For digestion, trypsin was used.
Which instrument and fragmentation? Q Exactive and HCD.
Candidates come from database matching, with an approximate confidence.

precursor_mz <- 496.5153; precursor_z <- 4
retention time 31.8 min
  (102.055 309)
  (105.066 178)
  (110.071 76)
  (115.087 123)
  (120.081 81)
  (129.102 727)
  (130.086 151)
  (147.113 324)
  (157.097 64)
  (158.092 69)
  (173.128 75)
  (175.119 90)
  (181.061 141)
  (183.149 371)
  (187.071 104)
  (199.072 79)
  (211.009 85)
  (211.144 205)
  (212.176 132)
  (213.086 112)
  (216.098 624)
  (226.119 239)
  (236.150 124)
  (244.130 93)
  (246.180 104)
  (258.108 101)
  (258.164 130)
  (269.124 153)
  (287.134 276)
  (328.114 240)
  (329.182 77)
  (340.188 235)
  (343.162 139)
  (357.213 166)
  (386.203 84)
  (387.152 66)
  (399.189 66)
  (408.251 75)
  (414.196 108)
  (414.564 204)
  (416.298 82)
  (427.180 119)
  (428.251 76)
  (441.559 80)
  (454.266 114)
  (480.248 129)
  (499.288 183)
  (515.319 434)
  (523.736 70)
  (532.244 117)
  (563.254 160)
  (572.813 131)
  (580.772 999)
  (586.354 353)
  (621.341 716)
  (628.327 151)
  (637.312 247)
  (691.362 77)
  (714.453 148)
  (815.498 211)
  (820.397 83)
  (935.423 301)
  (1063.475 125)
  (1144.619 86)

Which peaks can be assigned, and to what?
129.102 y1-H2O, 621.341 y12^2, 515.319 y5, 586.354 y6, 147.113 y1, 102.055 imm(E), 328.114 int(PDD), 340.188 b3-NH3, 815.498 y8, 414.564 y12^3, 499.288 b5, 357.213 b3, 130.086 y1-NH3, 628.327 b6, 714.453 y7, 572.813 y11^2, 258.164 y5^2, 427.180 int(PDDV), 246.180 y2, 258.108 int(DAA), 1144.619 y11, 386.203 int(KDAA), 428.251 b4, 408.251 y8^2, 387.152 int(DAAE)

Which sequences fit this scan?
LKDAAENPDDVTKAPTAVK (almost certain, 99%)
Probable second peptide in the scan: SQLPQDEC[Carbamidomethyl]DKLR, charge 3, m/z 496.91; its peaks: 175.119 y1, 216.098 b2, 329.182 b3, 416.298 y3, 820.397 y6, 935.423 y7